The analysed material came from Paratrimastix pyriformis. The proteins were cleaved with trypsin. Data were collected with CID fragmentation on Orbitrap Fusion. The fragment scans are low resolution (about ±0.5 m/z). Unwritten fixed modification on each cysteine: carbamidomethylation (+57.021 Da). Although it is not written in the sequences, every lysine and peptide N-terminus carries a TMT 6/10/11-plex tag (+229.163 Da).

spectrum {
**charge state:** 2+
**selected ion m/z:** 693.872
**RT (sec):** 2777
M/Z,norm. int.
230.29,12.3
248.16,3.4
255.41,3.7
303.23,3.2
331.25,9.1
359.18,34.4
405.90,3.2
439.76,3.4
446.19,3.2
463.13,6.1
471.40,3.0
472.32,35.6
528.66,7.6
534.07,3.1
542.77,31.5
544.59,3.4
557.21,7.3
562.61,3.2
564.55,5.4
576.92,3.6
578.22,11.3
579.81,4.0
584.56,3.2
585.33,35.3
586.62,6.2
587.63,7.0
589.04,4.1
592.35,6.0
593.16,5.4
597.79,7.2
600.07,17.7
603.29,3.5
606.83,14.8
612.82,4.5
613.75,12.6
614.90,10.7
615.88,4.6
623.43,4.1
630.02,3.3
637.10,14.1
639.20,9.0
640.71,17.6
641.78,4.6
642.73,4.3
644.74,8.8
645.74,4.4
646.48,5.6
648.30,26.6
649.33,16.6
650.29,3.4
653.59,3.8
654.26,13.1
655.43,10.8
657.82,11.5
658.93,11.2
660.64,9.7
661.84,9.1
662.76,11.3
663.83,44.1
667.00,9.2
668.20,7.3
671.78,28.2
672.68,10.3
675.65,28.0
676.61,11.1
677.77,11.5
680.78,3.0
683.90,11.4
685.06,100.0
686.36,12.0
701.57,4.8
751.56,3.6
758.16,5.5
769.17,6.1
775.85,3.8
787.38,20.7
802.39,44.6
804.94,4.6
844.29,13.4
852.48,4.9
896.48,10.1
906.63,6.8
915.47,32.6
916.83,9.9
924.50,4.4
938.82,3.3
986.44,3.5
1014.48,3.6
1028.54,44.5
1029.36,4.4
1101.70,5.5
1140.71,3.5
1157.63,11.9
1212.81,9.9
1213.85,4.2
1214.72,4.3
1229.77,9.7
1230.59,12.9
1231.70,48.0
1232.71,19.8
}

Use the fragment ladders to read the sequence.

The uncharged mass of the precursor at m/z 693.872 (2+) is 1385.729 Da.

y fragments, read from the C-terminus, starting with one water and one proton (19.018):
y2 303.23: +284.21 = possibly F + H, or H + M(+15.99), or Q + R (order not shown)
y3 463.13: +159.90 = C(+57.02)
y(n) 802.39: +339.26 = unidentified residues
y(n) 915.47: +113.08 = L/I
y(n) 1028.54: +113.07 = L/I
Spacing between the final y ion and MH+: 358.20 = E with the terminal +229.16

Beginning at a proton (1.007), read the b ions from the N-terminus:
b1 359.18: +358.17 = E with the terminal +229.16
b2 472.32: +113.14 = L/I
b3 585.33: +113.01 = L/I
b4 686.36: +101.03 = T
b5 787.38: +101.02 = T
b6 924.50: +137.12 = H
Spacing between the final b ion and MH+ minus water: 444.23 = possibly K(+229.16) + S (order not shown)

Sequence with mass gaps: ELLTTHC[284.21]. Read L as L or I.

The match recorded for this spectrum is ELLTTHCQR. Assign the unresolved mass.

- QR: calculated 284.160, observed 284.21
Calculated mass 1385.729 Da; observed 1385.729 Da.

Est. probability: 99%
Annotation:
303.23,y2
463.13,y3
802.39,y6
915.47,y7
1028.54,y8
359.18,b1
472.32,b2
585.33,b3
686.36,b4
787.38,b5
924.50,b6
542.77,b7++
606.83,b8++
446.19,y3-NH3
331.25,a1
685.06,precursor-H2O++
1029.36,y8 isotope